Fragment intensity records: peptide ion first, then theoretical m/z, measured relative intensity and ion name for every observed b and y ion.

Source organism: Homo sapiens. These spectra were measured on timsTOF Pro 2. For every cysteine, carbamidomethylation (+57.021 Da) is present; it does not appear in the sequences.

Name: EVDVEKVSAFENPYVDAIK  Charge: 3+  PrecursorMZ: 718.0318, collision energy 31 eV
403.226/1.00 y7 2+
344.145/0.69 b3
617.304/0.65 b11 2+
904.975/0.62 y16 2+
962.489/0.55 y17 2+
460.248/0.51 y8 2+
799.420/0.48 b7
805.445/0.48 y7
572.256/0.45 b5
919.488/0.45 y8
545.329/0.42 y5
708.393/0.30 y6
957.489/0.30 b9
598.303/0.26 y10 2+
700.351/0.23 b6
446.261/0.12 y4
1048.531/0.12 y9
443.214/0.11 b4
443.729/0.11 b8 2+
1353.668/0.11 y12
886.452/0.10 b8
1195.599/0.10 y10
1233.600/0.10 b11
1347.643/0.10 b12

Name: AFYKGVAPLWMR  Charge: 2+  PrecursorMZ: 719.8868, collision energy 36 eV
773.413/1.00 y6
929.503/0.76 y8
1057.598/0.73 y9
567.293/0.58 b5
492.239/0.55 y3
382.176/0.45 b3
702.376/0.33 y5
834.451/0.18 b8
666.361/0.15 b6
872.481/0.15 y7

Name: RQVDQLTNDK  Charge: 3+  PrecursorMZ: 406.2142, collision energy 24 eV
262.140/1.00 y2
590.314/0.35 y5
376.183/0.33 y3
499.262/0.33 b4
627.321/0.29 b5
477.230/0.17 y4

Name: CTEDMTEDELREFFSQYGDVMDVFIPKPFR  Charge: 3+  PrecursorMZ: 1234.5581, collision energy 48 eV
502.308/1.00 y8 2+
547.335/1.00 y4
902.364/0.92 b14 2+
1023.511/0.86 y17 2+
1249.676/0.84 y10
506.155/0.80 b4
1509.583/0.71 b12
644.388/0.57 y5
1598.760/0.57 y26 2+
1463.771/0.49 y12
1418.194/0.47 y23 2+
904.540/0.27 y7
419.240/0.24 y3
674.876/0.20 y11 2+
757.472/0.20 y6
1348.745/0.20 y11

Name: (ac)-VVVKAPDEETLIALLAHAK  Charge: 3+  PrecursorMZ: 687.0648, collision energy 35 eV
355.209/1.00 y3
475.313/0.79 y9 2+
652.414/0.79 y6
654.880/0.71 y12 2+
418.771/0.70 y8 2+
525.837/0.68 y10 2+
539.330/0.64 y5
723.451/0.62 y7
426.246/0.61 y4
949.619/0.59 y9
836.535/0.58 y8
860.486/0.57 y16 2+
910.020/0.53 y17 2+
1050.667/0.47 y10
1423.779/0.43 y13
959.554/0.30 y18 2+
1179.710/0.13 y11

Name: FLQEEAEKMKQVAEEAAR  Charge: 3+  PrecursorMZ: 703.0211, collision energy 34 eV
646.315/1.00 y6
923.952/0.53 y16 2+
681.840/0.50 b11 2+
446.236/0.43 y4
575.278/0.43 y5
730.880/0.40 y13 2+
745.384/0.40 y7
518.261/0.37 b4
288.143/0.35 y5 2+
501.272/0.35 y9 2+
873.442/0.34 y8
859.923/0.34 y15 2+
389.218/0.29 b3
437.225/0.29 y8 2+
1132.578/0.29 y10
731.374/0.28 b12 2+
647.304/0.28 b5
980.494/0.25 y17 2+
617.810/0.24 b10 2+
630.840/0.23 y11 2+
695.361/0.23 y12 2+
261.160/0.18 b2
975.478/0.15 b8
323.661/0.14 y6 2+
1106.519/0.14 b9
317.193/0.13 y3
566.793/0.12 y10 2+
1260.673/0.09 y11
795.401/0.07 y14 2+
766.893/0.06 b13 2+
1001.537/0.06 y9
1389.715/0.06 y12

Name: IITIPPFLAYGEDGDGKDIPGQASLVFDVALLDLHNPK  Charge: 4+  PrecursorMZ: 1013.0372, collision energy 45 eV
495.267/1.00 y4
740.912/1.00 y13 2+
358.208/0.97 y3
1634.330/0.92 y31 2+
328.223/0.90 b3
475.277/0.83 y8 2+
1577.788/0.83 y30 2+
723.378/0.82 y6
1224.168/0.80 y23 2+
441.307/0.78 b4
836.462/0.75 y7
1234.679/0.67 y11
608.352/0.63 y5
1017.555/0.52 y19 2+
1460.738/0.43 y28 2+
1542.270/0.43 y29 2+
1074.097/0.42 y20 2+
1020.584/0.40 y9
1381.747/0.40 y12
1008.520/0.35 b19 2+
876.488/0.25 y16 2+
418.735/0.18 y7 2+
1131.610/0.18 y21 2+
1310.193/0.18 y25 2+
1593.900/0.18 y14
949.547/0.17 y8
1480.816/0.17 y13

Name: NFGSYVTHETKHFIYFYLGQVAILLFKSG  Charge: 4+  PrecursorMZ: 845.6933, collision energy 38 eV
1068.005/1.00 b17 2+
438.235/0.91 y4
319.140/0.88 b3
1217.087/0.87 b20 2+
664.403/0.79 y6
774.865/0.77 b13 2+
1302.140/0.72 b22 2+
406.172/0.68 b4
551.319/0.61 y5
1264.596/0.61 b11
848.524/0.58 y8
291.166/0.55 y3
947.592/0.55 y9
777.487/0.52 y7
986.473/0.52 b16 2+
916.521/0.41 y16 2+
389.247/0.37 y7 2+
1132.672/0.36 y11
1153.057/0.34 b19 2+
1266.621/0.29 b21 2+
769.352/0.28 b7
1124.547/0.28 b18 2+
1306.207/0.28 y22 2+
701.331/0.26 b12 2+
1415.224/0.26 b24 2+
1471.766/0.22 b25 2+
831.407/0.14 b14 2+
1035.453/0.12 b9
1075.651/0.12 y10

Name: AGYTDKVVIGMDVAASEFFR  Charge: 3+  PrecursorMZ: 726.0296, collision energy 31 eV
685.330/1.00 y5
474.263/0.83 b9 2+
625.808/0.77 b12 2+
827.405/0.77 y7
1349.677/0.75 b13
469.256/0.62 y3
756.367/0.57 y6
598.298/0.54 y4
1250.609/0.54 b12
322.187/0.44 y2
1135.582/0.42 b11
834.436/0.41 b8
463.740/0.40 y8 2+
926.473/0.37 y8
721.361/0.33 y13 2+
947.520/0.32 b9
735.367/0.32 b7
892.456/0.31 y16 2+
1004.541/0.25 b10
710.861/0.23 b14 2+
378.687/0.22 y6 2+
508.204/0.13 b5
671.827/0.12 y12 2+
1041.500/0.12 y9
834.943/0.11 y15 2+
502.774/0.10 b10 2+
1229.562/0.10 y11
675.342/0.09 b13 2+
746.379/0.09 b15 2+
1024.511/0.09 y18 2+
1172.541/0.09 y10
1342.646/0.09 y12

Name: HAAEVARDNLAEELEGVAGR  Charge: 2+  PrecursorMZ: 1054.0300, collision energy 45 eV
1406.666/1.00 b13
1257.643/0.92 y12
508.251/0.54 b5
701.394/0.30 y7
459.267/0.27 y5
1519.750/0.27 b14

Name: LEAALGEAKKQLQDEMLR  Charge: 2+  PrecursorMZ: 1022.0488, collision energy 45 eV
548.286/1.00 y4
663.313/0.75 y5
755.393/0.59 b8
1160.609/0.57 y9
1359.741/0.36 y11
385.208/0.19 b4
883.488/0.19 b9
1488.784/0.16 y12

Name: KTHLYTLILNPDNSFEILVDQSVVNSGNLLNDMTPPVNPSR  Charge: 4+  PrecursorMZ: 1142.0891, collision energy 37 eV
766.421/1.00 y7
383.714/0.59 y7 2+
359.204/0.45 y3
1271.663/0.44 b22 2+
473.247/0.42 y4
434.238/0.31 y8 2+
727.377/0.28 y13 2+
1321.197/0.28 b23 2+
970.572/0.25 b8
705.393/0.24 b12 2+
867.468/0.24 y8
647.880/0.24 b11 2+
1164.118/0.24 b20 2+
1000.528/0.22 b17 2+
1056.031/0.22 y20 2+
913.447/0.21 y17 2+
542.332/0.20 b9 2+
1197.699/0.19 b10
1106.604/0.18 b19 2+
1499.780/0.18 b27 2+
669.368/0.17 y6
998.509/0.16 y9
262.151/0.13 y2
1427.753/0.12 b25 2+
1227.579/0.12 y11
335.188/0.11 y6 2+
1613.343/0.11 b29 2+
1404.714/0.11 y26 2+
557.271/0.10 y10 2+
1228.147/0.10 b21 2+
1057.070/0.10 b18 2+
670.835/0.09 y12 2+
1083.656/0.06 b9
1113.536/0.06 y10
599.353/0.05 b10 2+
614.293/0.05 y11 2+
1120.060/0.05 y21 2+
1340.663/0.05 y12
857.488/0.05 b7
1370.731/0.05 b24 2+
1669.885/0.05 b30 2+